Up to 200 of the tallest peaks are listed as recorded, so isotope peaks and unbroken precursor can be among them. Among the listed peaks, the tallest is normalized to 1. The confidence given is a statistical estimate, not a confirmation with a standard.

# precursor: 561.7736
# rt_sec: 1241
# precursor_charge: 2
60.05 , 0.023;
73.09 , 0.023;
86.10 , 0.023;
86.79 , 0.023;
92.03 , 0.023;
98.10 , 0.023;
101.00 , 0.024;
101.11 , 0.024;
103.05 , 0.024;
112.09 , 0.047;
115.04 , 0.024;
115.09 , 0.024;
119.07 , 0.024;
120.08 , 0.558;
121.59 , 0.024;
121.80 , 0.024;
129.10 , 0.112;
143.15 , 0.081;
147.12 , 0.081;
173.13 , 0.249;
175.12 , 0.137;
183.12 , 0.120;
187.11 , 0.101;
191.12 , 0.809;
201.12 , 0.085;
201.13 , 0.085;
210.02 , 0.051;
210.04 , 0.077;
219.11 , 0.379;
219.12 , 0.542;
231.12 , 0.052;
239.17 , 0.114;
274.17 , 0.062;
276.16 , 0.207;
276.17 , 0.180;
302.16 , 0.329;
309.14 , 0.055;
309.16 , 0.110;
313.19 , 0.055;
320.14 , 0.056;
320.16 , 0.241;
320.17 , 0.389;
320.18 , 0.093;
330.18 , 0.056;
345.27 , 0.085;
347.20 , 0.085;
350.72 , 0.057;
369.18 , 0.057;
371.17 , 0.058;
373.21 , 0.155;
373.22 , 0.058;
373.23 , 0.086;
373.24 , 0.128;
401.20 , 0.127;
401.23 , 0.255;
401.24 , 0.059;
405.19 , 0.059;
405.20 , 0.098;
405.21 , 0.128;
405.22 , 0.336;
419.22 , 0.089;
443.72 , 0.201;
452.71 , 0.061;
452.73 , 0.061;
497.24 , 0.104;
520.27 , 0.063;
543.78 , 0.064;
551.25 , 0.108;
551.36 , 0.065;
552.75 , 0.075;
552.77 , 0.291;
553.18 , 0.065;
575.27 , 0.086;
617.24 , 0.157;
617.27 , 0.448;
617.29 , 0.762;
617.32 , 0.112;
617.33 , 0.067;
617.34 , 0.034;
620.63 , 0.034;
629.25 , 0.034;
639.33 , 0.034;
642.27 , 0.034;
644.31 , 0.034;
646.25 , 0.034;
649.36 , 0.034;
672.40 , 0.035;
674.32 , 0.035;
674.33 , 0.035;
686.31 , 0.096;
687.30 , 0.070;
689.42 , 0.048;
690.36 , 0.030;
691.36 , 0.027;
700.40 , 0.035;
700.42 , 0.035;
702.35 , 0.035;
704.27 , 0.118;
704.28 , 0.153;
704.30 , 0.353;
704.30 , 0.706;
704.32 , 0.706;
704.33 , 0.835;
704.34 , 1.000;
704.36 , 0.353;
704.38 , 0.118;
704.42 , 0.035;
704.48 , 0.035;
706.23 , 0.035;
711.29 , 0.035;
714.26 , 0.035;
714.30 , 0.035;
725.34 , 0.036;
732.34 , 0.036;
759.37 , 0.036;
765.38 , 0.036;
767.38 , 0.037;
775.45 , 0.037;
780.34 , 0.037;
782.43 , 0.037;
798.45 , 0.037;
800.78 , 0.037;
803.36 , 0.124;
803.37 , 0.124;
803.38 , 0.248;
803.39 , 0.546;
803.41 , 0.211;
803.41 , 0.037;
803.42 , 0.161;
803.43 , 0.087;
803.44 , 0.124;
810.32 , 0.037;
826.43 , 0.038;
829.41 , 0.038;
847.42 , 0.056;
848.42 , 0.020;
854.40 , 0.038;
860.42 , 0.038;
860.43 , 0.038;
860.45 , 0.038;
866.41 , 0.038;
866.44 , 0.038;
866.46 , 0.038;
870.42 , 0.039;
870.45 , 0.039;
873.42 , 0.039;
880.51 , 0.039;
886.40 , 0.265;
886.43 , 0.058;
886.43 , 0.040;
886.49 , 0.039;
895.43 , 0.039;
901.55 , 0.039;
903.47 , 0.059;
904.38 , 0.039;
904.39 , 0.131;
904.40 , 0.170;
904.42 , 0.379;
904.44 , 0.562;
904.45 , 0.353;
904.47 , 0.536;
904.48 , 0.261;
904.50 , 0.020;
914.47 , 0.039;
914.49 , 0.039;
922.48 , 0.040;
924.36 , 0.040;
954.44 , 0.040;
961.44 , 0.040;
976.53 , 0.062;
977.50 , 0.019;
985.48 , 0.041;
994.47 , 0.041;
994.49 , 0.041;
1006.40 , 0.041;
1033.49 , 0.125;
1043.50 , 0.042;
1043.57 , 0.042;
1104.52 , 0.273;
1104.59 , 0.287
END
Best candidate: AFTVSPDETR [firm, 99%]
Modified residues: none
Formula: C48H75N13O18
Monoisotopic mass: 1121.5353 Da
Mass error: -2.4 ppm
Explained intensity: 30%
Bond coverage: 7 of 9
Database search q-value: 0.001
Observed mass: 1121.533 Da
What each peak is: 112.09 (Imm-R-NH3); 120.08 (Imm-F); 175.12 (y1); 191.12 (a2); 219.12 (b2); 276.17 (y2); 302.16 (b3-H2O); 309.14 (y5²⁺); 320.16 (b3); 401.23 (b4-H2O); 405.21 (y3); 443.72 (y8-H2O²⁺); 452.73 (y8²⁺); 552.77 (p-H2O²⁺); 617.29 (y5); 686.31 (y6-H2O); 687.30 (y6-NH3); 704.32 (y6); 803.39 (y7); 886.43 (y8-H2O); 904.44 (y8); 1033.49 (y9-H2O)

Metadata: Taxonomy: Streptomyces globisporus. Conditions of this sample: strain: M1 (rhizosphere isolate); material: mycelium (intracellular proteins); time: 3 days; extract: tryptic/Lys-C peptides of TCA-precipitated protein. Cleaved with trypsin. Note that the instrument was TripleTOF 5600.